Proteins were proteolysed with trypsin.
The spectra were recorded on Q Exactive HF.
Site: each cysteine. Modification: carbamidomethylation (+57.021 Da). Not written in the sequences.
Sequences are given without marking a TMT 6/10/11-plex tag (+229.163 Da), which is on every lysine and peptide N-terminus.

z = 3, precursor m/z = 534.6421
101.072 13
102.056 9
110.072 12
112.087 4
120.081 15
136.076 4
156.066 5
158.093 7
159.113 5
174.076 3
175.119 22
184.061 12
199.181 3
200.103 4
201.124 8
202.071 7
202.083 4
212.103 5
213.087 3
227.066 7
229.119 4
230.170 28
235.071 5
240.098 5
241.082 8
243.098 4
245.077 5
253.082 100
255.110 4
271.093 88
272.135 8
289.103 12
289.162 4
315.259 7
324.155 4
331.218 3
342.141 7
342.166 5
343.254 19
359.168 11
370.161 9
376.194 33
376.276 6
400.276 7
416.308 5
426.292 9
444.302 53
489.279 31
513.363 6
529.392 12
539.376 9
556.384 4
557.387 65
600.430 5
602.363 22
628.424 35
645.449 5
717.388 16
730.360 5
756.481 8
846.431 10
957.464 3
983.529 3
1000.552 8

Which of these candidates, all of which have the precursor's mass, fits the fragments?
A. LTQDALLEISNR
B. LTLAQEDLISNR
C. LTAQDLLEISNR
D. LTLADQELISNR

Candidate B: LTLAQEDLISNR.

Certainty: 99%
Interpreted peaks: y1 (175.119); y2 (289.162); y3 (376.194); y4 (489.279); y5 (602.363); y6 (717.388); y7 (846.431); b1 (343.254); b2 (444.302); b3 (557.387); b4 (628.424); b5 (756.481); b7 (1000.552); y1-17 (158.093); y2-17 (272.135); y3-17 (359.168); y8-17 (957.464); b2-18 (426.292); b3-18 (539.376); b7-17 (983.529); a1 (315.259); a2 (416.308); a3 (529.392); a4 (600.430); int AQ (200.103); int IS (201.124); int SN (202.083); int ED-18 (227.066); int DL (229.119); int ED (245.077); imm(Q) (101.072); imm(E) (102.056); imm(R-17) (112.087); intact tag (230.170)